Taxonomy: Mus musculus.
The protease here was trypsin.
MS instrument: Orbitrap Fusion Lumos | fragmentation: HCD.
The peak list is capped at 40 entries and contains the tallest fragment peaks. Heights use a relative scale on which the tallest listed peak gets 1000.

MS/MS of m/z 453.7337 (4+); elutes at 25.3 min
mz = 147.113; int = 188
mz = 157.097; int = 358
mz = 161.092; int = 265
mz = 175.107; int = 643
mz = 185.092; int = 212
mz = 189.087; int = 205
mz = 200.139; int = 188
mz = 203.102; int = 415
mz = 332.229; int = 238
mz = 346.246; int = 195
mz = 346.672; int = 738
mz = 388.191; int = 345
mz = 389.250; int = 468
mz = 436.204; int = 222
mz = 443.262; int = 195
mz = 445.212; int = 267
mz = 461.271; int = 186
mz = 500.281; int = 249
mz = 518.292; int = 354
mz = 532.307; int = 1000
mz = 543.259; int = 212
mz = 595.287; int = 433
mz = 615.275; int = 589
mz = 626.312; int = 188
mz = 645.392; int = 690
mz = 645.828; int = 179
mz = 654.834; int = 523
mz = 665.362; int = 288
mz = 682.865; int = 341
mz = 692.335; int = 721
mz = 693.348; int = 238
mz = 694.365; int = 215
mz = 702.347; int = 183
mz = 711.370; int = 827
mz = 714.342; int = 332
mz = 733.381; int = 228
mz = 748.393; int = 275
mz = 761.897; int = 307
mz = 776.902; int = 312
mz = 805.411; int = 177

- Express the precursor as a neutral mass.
  Evaluating 4 × (m/z − 1.00728) gives 1810.906 Da.

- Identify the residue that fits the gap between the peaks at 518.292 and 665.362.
  Observed 147.070, residue mass 147.068, matched to phenylalanine (F).

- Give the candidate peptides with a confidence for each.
  TTSTLQREETFEK[GG]K (95%)

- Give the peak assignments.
  147.113 y1
389.250 y2
518.292 y3
665.362 y4
654.834 y9²⁺
711.370 y10²⁺
761.897 y11²⁺
805.411 y12²⁺
203.102 b2
500.281 y3-H2O
748.393 y5-H2O
645.828 y9-H2O²⁺
185.092 b2-H2O
175.107 a2

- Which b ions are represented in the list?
  b2.

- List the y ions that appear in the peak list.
  y1, y2, y3, y4, y9, y10, y11 and y12.